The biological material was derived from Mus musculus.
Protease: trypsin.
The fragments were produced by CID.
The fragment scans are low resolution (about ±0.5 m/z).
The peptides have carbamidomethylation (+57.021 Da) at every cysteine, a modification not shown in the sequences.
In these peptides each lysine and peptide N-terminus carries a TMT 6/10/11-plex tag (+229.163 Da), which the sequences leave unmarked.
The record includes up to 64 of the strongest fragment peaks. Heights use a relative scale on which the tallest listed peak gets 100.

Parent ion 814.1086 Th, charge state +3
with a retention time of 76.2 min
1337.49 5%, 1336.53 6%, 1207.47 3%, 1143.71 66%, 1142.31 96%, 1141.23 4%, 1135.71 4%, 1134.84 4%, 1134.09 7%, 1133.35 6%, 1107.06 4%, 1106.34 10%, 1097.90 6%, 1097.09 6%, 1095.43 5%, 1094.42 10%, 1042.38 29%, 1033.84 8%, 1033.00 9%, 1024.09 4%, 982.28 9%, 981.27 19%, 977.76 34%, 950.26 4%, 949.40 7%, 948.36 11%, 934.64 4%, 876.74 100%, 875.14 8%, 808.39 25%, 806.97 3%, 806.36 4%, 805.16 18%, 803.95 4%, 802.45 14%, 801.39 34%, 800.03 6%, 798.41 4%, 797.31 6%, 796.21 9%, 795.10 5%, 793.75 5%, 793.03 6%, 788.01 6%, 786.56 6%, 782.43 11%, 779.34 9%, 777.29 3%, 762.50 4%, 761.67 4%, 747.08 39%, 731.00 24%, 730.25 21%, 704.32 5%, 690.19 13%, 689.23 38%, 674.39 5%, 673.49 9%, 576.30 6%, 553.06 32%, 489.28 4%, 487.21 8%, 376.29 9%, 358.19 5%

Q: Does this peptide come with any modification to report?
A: No, none to report.

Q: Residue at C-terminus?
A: Lysine, K.

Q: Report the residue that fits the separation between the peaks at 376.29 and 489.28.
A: The separation is 112.99, consistent with leucine or isoleucine (L/I) at residue mass 113.08.

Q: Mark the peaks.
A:
ion	m/z
y1	376.29
b2	487.21
y2	489.28
y8++	553.06
y3	576.30
b4	689.23
b4 iso1	690.19
y5	704.32
y11++	730.25
b10++	747.08
y12++	795.10
y6	801.39
y6 iso1	802.45
p-H2O+++	808.39
y13++	876.74
y7	948.36
y7 iso1	949.40
y15++	977.76
b6	981.27
b6 iso1	982.28
b16++ or y16-H2O++	1033.00
y16++	1042.38
b7	1094.42
b7 iso1	1095.43
b8	1207.47
b9	1336.53
b9 iso1	1337.49

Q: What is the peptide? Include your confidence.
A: QESDYEILERFPGASLK 99%

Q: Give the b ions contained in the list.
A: b2, b4, b6, b7, b8, b9 and b10.

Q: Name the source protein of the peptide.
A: Isoleucine--tRNA ligase, cytoplasmic (Iars1, Q8BU30), residues 269 to 285.